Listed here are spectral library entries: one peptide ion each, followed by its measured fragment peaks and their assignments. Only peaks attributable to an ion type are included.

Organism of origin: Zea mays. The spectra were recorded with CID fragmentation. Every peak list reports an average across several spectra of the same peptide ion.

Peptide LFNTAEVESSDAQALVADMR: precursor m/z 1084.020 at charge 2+
421.184 | 26 [y3]
476.245 | 19 [b4]
492.214 | 87 [y4]
493.209 | 25 [y4 13C]
547.275 | 19 [b5]
591.281 | 64 [y5]
676.321 | 34 [b6]
704.369 | 27 [y6]
758.362 | 40 [b7-NH3]
775.395 | 100 [b7]
887.403 | 26 [b8-NH3]
904.436 | 33 [b8]
974.495 | 57 [y9]
1074.989 | 40 [precursor-H2O++]
1075.510 | 49 [precursor-NH3++]
1176.562 | 33 [y11]
1264.589 | 51 [b12]
Certainty: 99%

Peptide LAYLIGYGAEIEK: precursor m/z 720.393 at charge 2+
277.149 | 8 [YL internal]
348.185 | 40 [b3]
433.274 | 12 [a4]
461.267 | 25 [b4]
546.354 | 6 [a5]
574.352 | 8 [b5]
589.311 | 4 [y5]
628.323 | 4 [y11++]
646.330 | 22 [y6]
809.394 | 24 [y7]
866.414 | 100 [y8]
979.497 | 62 [y9]
1092.583 | 15 [y10]
1255.642 | 8 [y11]
Certainty: 99%